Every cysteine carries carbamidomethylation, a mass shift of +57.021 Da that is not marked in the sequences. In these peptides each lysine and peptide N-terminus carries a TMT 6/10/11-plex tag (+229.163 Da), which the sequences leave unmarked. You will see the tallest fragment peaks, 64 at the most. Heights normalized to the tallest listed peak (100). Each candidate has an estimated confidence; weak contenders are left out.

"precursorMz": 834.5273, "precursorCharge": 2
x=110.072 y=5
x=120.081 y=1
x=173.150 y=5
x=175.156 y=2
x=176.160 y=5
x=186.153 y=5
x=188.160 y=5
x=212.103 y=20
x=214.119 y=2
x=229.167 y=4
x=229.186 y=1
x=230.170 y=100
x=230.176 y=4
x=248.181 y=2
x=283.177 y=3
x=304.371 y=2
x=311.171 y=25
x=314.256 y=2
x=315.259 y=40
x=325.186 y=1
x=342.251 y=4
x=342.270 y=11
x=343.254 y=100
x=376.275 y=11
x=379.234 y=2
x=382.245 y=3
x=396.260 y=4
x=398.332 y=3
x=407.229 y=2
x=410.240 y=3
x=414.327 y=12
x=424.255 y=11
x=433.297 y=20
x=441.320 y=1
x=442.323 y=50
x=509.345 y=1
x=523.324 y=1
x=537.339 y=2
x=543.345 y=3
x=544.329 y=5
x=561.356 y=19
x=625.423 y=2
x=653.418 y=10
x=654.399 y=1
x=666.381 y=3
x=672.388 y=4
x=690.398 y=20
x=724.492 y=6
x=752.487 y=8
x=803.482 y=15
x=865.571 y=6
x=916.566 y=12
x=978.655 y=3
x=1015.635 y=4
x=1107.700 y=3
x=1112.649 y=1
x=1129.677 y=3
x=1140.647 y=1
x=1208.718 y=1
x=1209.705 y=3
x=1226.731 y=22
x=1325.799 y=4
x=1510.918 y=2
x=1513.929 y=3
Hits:
1) IVPNVLLEQGK - 0.99
Chemical formula: C71[13C]8H136N16[15N]2O20; Bond coverage: 10 of 10; Organism: Homo sapiens; Order taken from the database: none
Fragment ions:
ion	m/z
y1+	376.275
y2+	433.297
y3+	561.356
y4+	690.398
y5+	803.482
y6+	916.566
y7+	1015.635
y8+	1129.677
y9+	1226.731
y10+	1325.799
b1+	343.254
b2+	442.323
b4+	653.418
b5+	752.487
b6+	865.571
b7+	978.655
b8+	1107.700
y3-H2O+	543.345
y3-NH3+	544.329
y4-H2O+	672.388
y8-NH3+	1112.649
y9-H2O+	1208.718
y9-NH3+	1209.705
y10-H2O++	654.399
a1+	315.259
a2+	414.327
a4+	625.423
a5+	724.492
internal PN	212.103
internal NV	214.119
internal VPN	311.171
internal VPNV	410.240
internal PNVL	424.255
internal PNVLL	537.339
internal PNVLLE	666.381
whole tag	230.170

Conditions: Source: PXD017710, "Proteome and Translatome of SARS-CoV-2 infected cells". Species of origin: Homo sapiens. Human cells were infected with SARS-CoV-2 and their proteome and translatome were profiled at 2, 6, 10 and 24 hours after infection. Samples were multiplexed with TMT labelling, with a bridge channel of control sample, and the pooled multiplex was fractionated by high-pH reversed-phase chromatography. Experimental condition: run type: fraction series; material: cells; fraction: 6. The proteins underwent trypsin digestion. How were the spectra acquired? On Q Exactive HF, using HCD.